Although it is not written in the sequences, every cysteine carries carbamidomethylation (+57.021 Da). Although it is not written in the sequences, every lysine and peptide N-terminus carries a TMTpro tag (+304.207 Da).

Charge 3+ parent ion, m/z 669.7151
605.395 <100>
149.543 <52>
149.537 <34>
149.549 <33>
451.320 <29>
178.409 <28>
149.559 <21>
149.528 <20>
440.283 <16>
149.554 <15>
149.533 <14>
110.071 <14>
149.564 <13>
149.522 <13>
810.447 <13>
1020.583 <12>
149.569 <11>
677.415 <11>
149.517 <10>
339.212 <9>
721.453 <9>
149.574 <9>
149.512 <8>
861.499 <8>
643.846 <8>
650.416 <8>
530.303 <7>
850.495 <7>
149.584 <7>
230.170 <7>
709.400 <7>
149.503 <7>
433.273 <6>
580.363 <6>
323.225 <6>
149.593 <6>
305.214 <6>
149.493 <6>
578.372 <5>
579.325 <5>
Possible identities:
* WAFTPLHEAAQK 0.99
Explained intensity: 19%
Backbone bonds with an ion: 7 of 11
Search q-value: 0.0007
Observed mass: 2006.123 Da
Order not shown by the fragments: W1-F3, P5-L6, A10-Q11
Annotated peaks: [(110.071, "imm H"), (305.214, "whole tag"), (451.320, "y1"), (579.325, "b7^2"), (643.846, "b8^2"), (650.416, "y3"), (709.400, "b3"), (721.453, "y4"), (810.447, "b4"), (850.495, "y5"), (1020.583, "b6")]

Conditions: organism=Homo sapiens. Conditions of this sample: strain: HCT116; material: cell lysate; extract: soluble fraction after 48-58 °C heat gradient; multiplexed treatments: water control, O-acetyl-ADP-ribose, ADP-ribose, nicotinamide, NAD, AMP (1 mM each). Proteins were cut into peptides with trypsin. Note that the data were acquired on Orbitrap Fusion Lumos with HCD fragmentation.